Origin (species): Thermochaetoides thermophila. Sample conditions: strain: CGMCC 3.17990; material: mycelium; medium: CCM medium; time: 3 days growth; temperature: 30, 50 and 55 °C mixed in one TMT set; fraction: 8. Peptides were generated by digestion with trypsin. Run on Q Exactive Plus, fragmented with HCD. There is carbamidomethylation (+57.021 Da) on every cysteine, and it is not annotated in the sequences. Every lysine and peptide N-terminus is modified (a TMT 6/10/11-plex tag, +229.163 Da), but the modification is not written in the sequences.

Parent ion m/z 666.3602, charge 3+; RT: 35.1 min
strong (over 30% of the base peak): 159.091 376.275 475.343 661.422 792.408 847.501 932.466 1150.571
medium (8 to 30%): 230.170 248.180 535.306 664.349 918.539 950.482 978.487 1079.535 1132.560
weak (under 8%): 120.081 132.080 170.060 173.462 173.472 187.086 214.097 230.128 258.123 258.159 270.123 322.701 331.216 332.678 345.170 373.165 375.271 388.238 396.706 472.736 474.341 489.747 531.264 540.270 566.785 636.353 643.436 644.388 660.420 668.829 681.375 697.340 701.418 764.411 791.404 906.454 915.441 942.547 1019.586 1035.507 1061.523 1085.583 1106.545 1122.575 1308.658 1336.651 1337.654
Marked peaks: 376.275: y1, 475.343: y2, 661.422: y3, 847.501: y4, 918.539: y5, 1019.586: y6, 331.216: b1, 388.238: b2, 535.306: b3, 664.349: b4, 792.408: b5, 978.487: b6, 1079.535: b7, 1150.571: b8, 1336.651: b9, 322.701: y3-NH3^2+, 1061.523: b7-H2O, 1132.560: b8-H2O, 636.353: a4, 764.411: a5, 1122.575: a8, 1308.658: a9, 230.128: internal AW-CO, 258.123: internal AW, 345.170: internal WW-CO, 373.165: internal WW, 120.081: imm. F, 159.091: imm. W, 230.170: intact tag, 1337.654: b9 13C
Leading candidate: TGFEQWTAWWVK (0.99)
Modified residues: only the fixed ones
Formula: C92[13C]8H139N19[15N]2O22
Mass error: -1.2 ppm
Share of listed intensity explained: 80%
Bonds covered: 11 of 11
Source protein: Uncharacterized protein (CTHT_0064040, G0SEK2)
Organism: Chaetomium thermophilum
Specificity: one end was not made by the enzyme
Residues the ladder does not order: none